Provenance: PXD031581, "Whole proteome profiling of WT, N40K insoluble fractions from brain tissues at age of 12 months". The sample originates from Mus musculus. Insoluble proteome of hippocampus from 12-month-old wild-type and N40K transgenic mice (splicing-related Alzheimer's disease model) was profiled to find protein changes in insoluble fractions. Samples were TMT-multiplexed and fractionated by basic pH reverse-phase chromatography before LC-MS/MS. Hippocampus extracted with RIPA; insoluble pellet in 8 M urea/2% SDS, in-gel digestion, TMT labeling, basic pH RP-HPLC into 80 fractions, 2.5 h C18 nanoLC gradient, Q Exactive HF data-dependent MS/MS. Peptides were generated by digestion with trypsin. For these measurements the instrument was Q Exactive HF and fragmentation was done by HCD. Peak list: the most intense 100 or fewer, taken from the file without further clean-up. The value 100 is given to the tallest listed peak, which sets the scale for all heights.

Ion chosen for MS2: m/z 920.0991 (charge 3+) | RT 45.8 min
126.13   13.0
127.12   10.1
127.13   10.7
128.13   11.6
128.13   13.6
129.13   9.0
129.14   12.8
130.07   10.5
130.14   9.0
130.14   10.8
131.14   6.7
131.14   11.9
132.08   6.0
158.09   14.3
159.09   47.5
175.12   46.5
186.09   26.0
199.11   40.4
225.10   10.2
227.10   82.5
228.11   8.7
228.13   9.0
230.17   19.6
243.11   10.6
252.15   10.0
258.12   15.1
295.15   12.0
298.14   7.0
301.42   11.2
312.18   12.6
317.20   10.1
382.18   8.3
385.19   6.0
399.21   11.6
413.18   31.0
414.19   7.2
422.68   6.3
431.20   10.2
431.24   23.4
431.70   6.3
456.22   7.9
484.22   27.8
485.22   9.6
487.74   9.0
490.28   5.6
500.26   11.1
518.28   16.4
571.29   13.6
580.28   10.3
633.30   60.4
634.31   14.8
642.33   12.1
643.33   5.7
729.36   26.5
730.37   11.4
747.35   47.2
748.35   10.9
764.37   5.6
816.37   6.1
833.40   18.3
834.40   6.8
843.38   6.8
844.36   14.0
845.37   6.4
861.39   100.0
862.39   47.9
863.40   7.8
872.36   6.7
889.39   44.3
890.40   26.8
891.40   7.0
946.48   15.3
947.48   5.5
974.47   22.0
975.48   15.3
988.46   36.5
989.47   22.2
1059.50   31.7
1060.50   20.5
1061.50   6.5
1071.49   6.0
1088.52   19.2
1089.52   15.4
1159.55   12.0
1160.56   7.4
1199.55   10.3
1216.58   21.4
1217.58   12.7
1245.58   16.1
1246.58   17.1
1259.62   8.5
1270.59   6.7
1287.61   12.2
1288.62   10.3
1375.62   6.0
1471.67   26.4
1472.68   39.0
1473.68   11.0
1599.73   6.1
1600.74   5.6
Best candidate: [TMT6plex]-SNSDNNLNAGAPEWAVC[Carbamidomethyl]SAATSHR - very high
PTMs: a TMT 6/10/11-plex tag on the N-terminus and carbamidomethylation on C17 | Chemical formula: C110[13C]4H177N36[15N]O41S | Calculated mass: 2757.2728 Da | Share of listed intensity explained: 94% | Backbone bonds with an ion: 22 of 23 | Protein match: SH3 and multiple ankyrin repeat domains protein 2 (Shank2, Q80Z38)
Assigned peaks:
126.13	tag reporter
127.12	tag reporter
127.13	tag reporter
128.13	tag reporter
128.13	tag reporter
129.13	tag reporter
129.14	tag reporter
130.14	tag reporter
130.14	tag reporter
131.14	tag reporter
131.14	tag reporter
158.09	y1-NH3
159.09	immonium W
175.12	y1
186.09	internal NA
199.11	internal PE-CO
225.10	internal SH
227.10	internal PE
228.11	internal PE isotope
228.13	internal NL
230.17	whole tag
243.11	internal NAG
258.12	internal WA
295.15	y2-NH3
298.14	internal APE
312.18	y2
317.20	b1
382.18	y3-NH3
399.21	y3
413.18	internal PEW
414.19	internal PEW isotope
431.24	b2
456.22	internal NNLN
484.22	internal APEW
485.22	internal APEW isotope
490.28	a3
500.26	y4
518.28	b3
571.29	y5
633.30	b4
634.31	b4 isotope
642.33	y6
643.33	y6 isotope
729.36	y7
730.37	y7 isotope
747.35	b5
748.35	b5 isotope
833.40	a6
834.40	a6 isotope
843.38	b6-H2O
844.36	b6-NH3
845.37	b6-NH3 isotope
861.39	b6
862.39	b6 isotope
863.40	b6 2nd isotope
872.36	y8-NH3
889.39	y8
890.40	y8 isotope
891.40	y8 2nd isotope
946.48	a7
947.48	a7 isotope
974.47	b7
975.48	b7 isotope
988.46	y9
989.47	y9 isotope
1059.50	y10
1060.50	y10 isotope
1061.50	y10 2nd isotope
1071.49	b8-NH3
1088.52	b8
1089.52	b8 isotope
1159.55	b9
1160.56	b9 isotope
1199.55	b10-NH3
1216.58	b10
1217.58	b10 isotope
1245.58	y11
1246.58	y11 isotope
1259.62	a11
1270.59	b11-NH3
1287.61	b11
1288.62	b11 isotope
1471.67	y13
1472.68	y13 isotope
1473.68	y13 2nd isotope
1599.73	y15
1600.74	y15 isotope